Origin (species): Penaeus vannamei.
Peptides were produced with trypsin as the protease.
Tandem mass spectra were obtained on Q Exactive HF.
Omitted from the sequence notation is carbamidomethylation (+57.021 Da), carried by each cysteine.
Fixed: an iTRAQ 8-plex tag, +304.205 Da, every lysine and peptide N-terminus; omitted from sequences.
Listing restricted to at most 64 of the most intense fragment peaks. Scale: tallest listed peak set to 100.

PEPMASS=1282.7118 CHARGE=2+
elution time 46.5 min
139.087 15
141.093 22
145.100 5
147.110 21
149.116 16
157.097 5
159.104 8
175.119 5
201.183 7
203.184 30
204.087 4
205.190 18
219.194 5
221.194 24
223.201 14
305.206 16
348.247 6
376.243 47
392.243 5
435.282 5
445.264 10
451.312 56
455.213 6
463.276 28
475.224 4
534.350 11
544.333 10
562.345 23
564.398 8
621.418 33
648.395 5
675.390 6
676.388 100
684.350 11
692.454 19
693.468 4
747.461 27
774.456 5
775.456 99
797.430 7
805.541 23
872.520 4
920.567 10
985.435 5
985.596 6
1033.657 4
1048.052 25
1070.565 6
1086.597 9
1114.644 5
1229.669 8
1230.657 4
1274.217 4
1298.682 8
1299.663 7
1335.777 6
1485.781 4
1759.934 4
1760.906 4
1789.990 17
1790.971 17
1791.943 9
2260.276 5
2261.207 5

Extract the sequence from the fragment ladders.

From precursor m/z 1282.7118 and charge 2+, the neutral mass comes to 2563.409 Da.

y series read C-terminus first; origin at water plus a proton (19.018):
y1 451.312: +432.294 = K(+304.21)
y2 564.398: +113.086 = L/I
y3 621.418: +57.020 = G
y4 692.454: +71.036 = A
y5 805.541: +113.087 = L/I
y6 920.567: +115.026 = D
y7 1033.657: +113.090 = L/I
y(n) 1335.777: +302.120 = a stretch that the mass alone does not identify
y(n) 1789.990: +454.213 = a stretch that the mass alone does not identify
Between the last y ion and the whole peptide (MH+): 774.43 = a stretch that the mass alone does not identify

The b series is read from the N-terminus and starts from a proton (1.007):
b1 376.243: +375.236 = A with the terminal +304.21
b2 463.276: +87.033 = S
b3 562.345: +99.069 = V
b4 676.388: +114.043 = N
b5 775.456: +99.068 = V
b6 872.520: +97.064 = P
b7 985.596: +113.076 = L/I
b8 1114.644: +129.048 = E
b9 1229.669: +115.025 = D

That gives ASVNVPLED[302.120]LDLAGLK; these steps do not settle the rest. Leu and Ile weigh the same, so both are written L.

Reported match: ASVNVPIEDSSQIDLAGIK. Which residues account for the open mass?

Gap 302.120 -> SSQ (302.123)
Total: 2563.432 Da calculated, 2563.409 Da from the precursor.

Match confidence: 99%
Assignments: 348.247 [a1] | 376.243 [b1] | 435.282 [a2] | 445.264 [b2-18] | 451.312 [y1] | 455.213 [internal-PIED] | 463.276 [b2] | 534.350 [a3] | 544.333 [b3-18] | 562.345 [b3] | 564.398 [y2] | 621.418 [y3] | 648.395 [a4] | 676.388 [b4] | 692.454 [y4] | 747.461 [a5] | 775.456 [b5] | 805.541 [y5] | 872.520 [b6] | 920.567 [y6] | 985.596 [b7] | 1033.657 [y7] | 1086.597 [y18-17^2] | 1114.644 [b8] | 1229.669 [b9] | 1274.217 [precursor-17^2] | 1298.682 [b10-18] | 1299.663 [b10-17] | 1335.777 [y10] | 1759.934 [b14] | 1789.990 [y14]